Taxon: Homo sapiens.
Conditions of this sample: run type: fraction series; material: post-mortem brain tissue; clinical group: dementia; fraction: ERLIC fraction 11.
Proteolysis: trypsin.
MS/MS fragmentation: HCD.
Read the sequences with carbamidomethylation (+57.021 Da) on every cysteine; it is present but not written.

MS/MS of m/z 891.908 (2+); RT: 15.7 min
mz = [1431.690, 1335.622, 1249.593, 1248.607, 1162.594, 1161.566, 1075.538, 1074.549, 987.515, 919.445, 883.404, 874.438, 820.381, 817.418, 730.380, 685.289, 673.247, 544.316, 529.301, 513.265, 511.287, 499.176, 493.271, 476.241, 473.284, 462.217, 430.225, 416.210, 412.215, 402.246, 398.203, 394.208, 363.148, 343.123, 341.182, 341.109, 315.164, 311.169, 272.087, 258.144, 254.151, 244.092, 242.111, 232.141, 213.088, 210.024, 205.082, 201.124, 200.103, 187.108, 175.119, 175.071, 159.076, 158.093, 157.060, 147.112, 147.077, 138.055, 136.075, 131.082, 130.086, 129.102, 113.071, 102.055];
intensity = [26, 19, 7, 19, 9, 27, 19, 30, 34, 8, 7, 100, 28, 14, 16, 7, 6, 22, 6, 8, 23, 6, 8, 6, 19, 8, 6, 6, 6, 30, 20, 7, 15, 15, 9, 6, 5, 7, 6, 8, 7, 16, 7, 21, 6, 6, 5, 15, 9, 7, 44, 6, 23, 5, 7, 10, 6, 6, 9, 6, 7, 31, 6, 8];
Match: ASDSSSSSSLGSGEAAGLGR (confident)
PTMs: none | Elemental formula: C68H115N23O33 | Share of listed intensity explained: 55% | Cleavages seen: 13 of 19 | Species: Homo sapiens | Order not shown by the fragments: A1-S2, D3-S6, G13-E14, G17-L18
Ion assignments: [(874.438, "y10"), (175.119, "y1"), (987.515, "y11"), (402.246, "y4"), (1074.549, "y12"), (1161.566, "y13"), (159.076, "b2"), (544.316, "y6"), (232.141, "y2"), (473.284, "y5"), (1248.607, "y14"), (730.380, "y8"), (201.124, "internal-SL"), (343.123, "b4-H2O"), (817.418, "y9"), (200.103, "internal-AAG"), (258.144, "internal-SLG"), (102.055, "Imm-E"), (883.404, "prec-NH3++"), (157.060, "internal-SS-H2O"), (175.071, "internal-SS"), (147.077, "internal-SS-CO"), (131.082, "a2"), (158.093, "y1-NH3"), (315.164, "internal-LGSG")]